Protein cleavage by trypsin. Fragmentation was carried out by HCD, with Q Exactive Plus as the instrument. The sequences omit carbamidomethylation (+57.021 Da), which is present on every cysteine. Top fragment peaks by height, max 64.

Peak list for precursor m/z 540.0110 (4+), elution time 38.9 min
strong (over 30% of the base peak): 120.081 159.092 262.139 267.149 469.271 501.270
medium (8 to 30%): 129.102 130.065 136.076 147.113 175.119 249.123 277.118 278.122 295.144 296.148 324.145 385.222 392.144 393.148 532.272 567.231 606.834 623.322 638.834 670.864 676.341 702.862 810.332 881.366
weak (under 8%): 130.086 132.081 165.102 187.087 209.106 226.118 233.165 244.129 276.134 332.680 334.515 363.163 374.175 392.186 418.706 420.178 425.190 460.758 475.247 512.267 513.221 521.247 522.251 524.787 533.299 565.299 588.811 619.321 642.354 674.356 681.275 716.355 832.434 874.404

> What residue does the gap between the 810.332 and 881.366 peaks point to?
The residue mass of alanine (A) is 71.037, which matches the gap of 71.034.

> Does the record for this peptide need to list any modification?
Yes. Mods: oxidation on M12.

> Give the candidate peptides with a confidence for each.
HWNEWGAFQPQM[Oxidation]QAVRR (secure)

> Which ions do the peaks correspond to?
{"immonium F": 120.08, "immonium W": 159.09, "y1": 175.12, "int GAF": 276.13, "a2": 296.15, "b2": 324.15, "y8+++": 334.52, "b3-H2O": 420.18, "y8-CH4SO++": 469.27, "y8++": 501.27, "y9-CH4SO++": 533.30, "y9++": 565.30, "b4": 567.23, "y10-CH4SO++": 606.83, "y10++": 638.83, "y11-CH4SO++": 642.35, "y12-CH4SO++": 670.86, "y11++": 674.36, "y12++": 702.86, "b6": 810.33, "b7": 881.37}

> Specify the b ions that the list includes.
b2, b4, b6 and b7.

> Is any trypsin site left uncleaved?
Missed cleavages: 1; C-terminal to R16.

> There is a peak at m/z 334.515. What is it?
It is y8+++ at m/z 334.515: the last 8 residues (PQMQAVRR), charge 3+.